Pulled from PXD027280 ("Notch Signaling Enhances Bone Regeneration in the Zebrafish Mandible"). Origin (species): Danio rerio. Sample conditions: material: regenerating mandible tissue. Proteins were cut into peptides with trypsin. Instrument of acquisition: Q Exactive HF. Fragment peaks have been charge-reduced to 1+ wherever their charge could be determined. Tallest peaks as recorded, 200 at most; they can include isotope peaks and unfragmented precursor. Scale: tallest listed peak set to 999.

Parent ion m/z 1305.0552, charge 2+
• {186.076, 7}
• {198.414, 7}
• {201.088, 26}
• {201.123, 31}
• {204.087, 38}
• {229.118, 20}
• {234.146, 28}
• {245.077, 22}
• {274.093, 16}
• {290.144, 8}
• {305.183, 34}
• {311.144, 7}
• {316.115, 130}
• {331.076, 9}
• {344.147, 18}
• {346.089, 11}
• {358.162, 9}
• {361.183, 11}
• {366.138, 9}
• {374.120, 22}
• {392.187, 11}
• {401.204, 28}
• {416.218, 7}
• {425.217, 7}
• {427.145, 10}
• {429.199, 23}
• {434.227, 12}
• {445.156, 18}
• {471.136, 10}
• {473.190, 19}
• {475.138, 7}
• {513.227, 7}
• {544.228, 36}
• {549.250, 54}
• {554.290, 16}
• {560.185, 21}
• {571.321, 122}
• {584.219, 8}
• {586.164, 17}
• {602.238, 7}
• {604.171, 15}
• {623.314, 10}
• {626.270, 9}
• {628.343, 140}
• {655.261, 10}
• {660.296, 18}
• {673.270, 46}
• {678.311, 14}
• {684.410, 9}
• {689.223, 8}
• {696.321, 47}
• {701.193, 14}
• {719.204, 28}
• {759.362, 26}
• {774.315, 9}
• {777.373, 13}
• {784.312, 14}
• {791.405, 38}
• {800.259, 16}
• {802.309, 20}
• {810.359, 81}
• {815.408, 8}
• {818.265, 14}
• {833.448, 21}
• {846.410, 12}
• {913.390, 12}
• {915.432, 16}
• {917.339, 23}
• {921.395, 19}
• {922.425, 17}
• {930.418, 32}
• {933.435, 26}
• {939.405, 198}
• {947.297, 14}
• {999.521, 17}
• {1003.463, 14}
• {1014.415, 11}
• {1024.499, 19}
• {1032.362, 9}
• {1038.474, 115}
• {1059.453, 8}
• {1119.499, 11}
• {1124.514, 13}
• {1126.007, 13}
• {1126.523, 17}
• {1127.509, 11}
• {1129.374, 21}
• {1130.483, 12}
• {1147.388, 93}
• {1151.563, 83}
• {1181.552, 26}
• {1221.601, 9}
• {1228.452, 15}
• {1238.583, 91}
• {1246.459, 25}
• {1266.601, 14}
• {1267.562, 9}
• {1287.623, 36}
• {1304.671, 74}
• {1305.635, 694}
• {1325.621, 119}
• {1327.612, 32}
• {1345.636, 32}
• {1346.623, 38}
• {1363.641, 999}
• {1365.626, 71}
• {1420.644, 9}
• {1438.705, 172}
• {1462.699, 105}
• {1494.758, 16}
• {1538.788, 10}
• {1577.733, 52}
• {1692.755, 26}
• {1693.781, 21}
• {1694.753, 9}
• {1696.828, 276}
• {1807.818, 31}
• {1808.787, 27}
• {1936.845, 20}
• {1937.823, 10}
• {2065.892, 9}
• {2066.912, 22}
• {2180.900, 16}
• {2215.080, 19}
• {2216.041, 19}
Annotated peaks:
- b2, 201.088
- DI-CO internal, 201.123
- DI internal, 229.118
- y2, 234.146
- ED internal, 245.077
- y3, 305.183
- b3, 316.115
- DID internal, 344.147
- DDD internal, 346.089
- EDI internal, 358.162
- DEE internal, 374.120
- a4, 401.204
- y4-H2O, 416.218
- b4, 429.199
- y4, 434.227
- DDDV internal, 445.156
- EDID internal, 473.190
- b5, 544.228
- y5, 549.250
- b6-H2O, 655.261
- b6, 673.270
- y6-H2O, 678.311
- y6, 696.321
- a7, 774.315
- b7-H2O, 784.312
- b7, 802.309
- y7, 810.359
- b8, 917.339
- y8-H2O, 921.395
- y8, 939.405
- b9, 1032.362
- y9, 1038.474
- b10-H2O, 1129.374
- b10, 1147.388
- y10, 1151.563
- b11-H2O, 1228.452
- b11, 1246.459
- y11, 1266.601
- y12-H2O, 1345.636
- y12-NH3, 1346.623
- y12, 1363.641
- y13, 1462.699
- y14, 1577.733
- y15, 1692.755
- y16, 1807.818
- y17, 1936.845
- y18, 2065.892
- y18 isotope, 2066.912
- y19, 2180.900
Assignment: AEDIDEEDDDVPDLVENFDEASK (90%)
Modified residues: none
Elemental formula: C108H161N25O50
Precursor error: +5.1 ppm
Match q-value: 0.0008
Protein match: Transcription factor BTF3 homolog 4 (btf3l4, Q6PC91)
Position in protein: 132-154
Taxon: Danio rerio
Measured neutral mass: 2608.096 Da
Order taken from the database: A1-E2, S22-K23